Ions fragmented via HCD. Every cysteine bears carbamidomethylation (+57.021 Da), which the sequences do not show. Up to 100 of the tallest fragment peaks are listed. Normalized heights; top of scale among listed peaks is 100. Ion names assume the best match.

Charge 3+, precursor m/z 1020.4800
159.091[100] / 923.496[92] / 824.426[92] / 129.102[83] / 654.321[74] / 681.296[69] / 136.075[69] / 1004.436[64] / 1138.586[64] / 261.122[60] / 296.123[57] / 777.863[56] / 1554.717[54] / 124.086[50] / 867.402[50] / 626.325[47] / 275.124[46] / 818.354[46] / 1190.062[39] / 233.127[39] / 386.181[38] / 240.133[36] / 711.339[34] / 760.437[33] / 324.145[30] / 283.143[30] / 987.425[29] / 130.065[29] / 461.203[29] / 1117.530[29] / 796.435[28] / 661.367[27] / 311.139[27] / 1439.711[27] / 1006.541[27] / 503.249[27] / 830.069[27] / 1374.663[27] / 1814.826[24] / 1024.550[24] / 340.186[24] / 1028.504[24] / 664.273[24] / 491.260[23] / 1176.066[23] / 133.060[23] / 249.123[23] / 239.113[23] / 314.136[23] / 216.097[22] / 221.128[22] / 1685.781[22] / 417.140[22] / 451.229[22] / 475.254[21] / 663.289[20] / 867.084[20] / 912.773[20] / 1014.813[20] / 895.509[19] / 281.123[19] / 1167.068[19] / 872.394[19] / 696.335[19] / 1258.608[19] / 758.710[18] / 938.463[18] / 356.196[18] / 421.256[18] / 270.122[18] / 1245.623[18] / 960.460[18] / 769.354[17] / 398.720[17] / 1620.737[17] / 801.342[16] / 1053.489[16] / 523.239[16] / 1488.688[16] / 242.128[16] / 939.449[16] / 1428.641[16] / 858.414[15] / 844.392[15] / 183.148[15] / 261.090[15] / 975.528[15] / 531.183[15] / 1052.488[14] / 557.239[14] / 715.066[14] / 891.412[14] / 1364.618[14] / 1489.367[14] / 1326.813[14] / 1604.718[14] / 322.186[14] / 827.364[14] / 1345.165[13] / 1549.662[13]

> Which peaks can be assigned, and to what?
- 133.060: y1
- 296.123: y2
- 681.296: y5
- 818.354: y6
- 1004.436: y7
- 1117.530: y8
- 1245.623: y9
- 1374.663: y10
- 1620.737: y12
- 261.122: b2
- 503.249: b4
- 923.496: b8
- 1024.550: b9
- 1138.586: b10
- 1439.711: b12
- 1554.717: b13
- 777.863: b13^2+
- 1685.781: b14
- 1814.826: b15
- 1028.504: b17^2+
- 1190.062: b19^2+
- 1258.608: b20^2+
- 663.289: y5-H2O
- 664.273: y5-NH3
- 801.342: y6-NH3
- 987.425: y7-NH3
- 1488.688: y11-NH3
- 356.196: b3-H2O
- 1006.541: b9-H2O
- 654.321: b11-NH3^2+
- 711.339: b12-H2O^2+
- 769.354: b13-NH3^2+
- 233.127: a2
- 475.254: a4
- 1014.813: prec-NH3^3+
- 216.097: int(TN)
- 221.128: int(TF-CO)
- 239.113: int(HT)
- 249.123: int(TF)
- 261.090: int(ME)
- 275.124: int(HH)
- 283.143: int(FY-CO)
- 311.139: int(FY)
- 324.145: int(WH)
- 340.186: int(PIE)
- 386.181: int(HTF)
- 417.140: int(WDD)
- 421.256: int(HGII)
- 461.203: int(WHH)
- 523.239: int(HHTF)
- 531.183: int(NWDD)
- 136.075: imm(Y)
- 159.091: imm(W)

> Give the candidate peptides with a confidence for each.
YPIEHGIITNWDDMEKIWHHTFYN (prob. 99%)

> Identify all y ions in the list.
y1, y2, y5, y6, y7, y8, y9, y10 and y12.

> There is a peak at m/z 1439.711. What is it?
The annotation at m/z 1439.711 is b12, which stands for the first 12 residues (YPIEHGIITNWD), charge 1+.